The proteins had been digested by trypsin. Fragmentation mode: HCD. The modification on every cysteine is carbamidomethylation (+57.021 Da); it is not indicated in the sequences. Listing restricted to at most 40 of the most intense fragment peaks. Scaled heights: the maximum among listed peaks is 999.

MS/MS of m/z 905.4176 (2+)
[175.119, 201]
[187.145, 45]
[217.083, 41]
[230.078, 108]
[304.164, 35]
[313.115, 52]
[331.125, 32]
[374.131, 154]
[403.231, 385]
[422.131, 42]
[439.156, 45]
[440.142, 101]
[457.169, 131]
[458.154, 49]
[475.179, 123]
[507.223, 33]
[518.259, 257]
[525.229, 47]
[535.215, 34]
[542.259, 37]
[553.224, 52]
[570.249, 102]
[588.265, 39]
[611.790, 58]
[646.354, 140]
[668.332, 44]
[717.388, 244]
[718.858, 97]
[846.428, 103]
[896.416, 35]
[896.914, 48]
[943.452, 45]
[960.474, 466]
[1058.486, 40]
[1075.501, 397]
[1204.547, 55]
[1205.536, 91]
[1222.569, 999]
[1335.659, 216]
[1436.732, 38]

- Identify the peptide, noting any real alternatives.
  * GSNDTIFDNEAKDVER	99%

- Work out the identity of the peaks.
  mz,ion
175.12,y1
217.08,DT internal
230.08,ND internal
304.16,y2
313.12,NDT-18 internal
331.13,NDT internal
374.13,b4
403.23,y3
457.17,b5-18
458.15,b5-17
475.18,b5
518.26,y4
570.25,b6-18
588.27,b6
611.79,y10^2
646.35,y5
668.33,y11^2
717.39,y6
718.86,y12^2
846.43,y7
896.42,prec-18^2
896.91,prec-17^2
943.45,y8-17
960.47,y8
1058.49,y9-17
1075.50,y9
1204.55,y10-18
1205.54,y10-17
1222.57,y10
1335.66,y11

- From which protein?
  Cytoplasmic phosphatidylinositol transfer protein 1 (PITPNC1, Q9UKF7), residues 118 to 133.

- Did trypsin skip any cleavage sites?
  n = 1; after K12.

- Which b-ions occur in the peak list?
  b4, b5 and b6.

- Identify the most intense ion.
  The peak at m/z 1222.569 is assigned to y10, which represents the last 10 residues (FDNEAKDVER), charge 1+.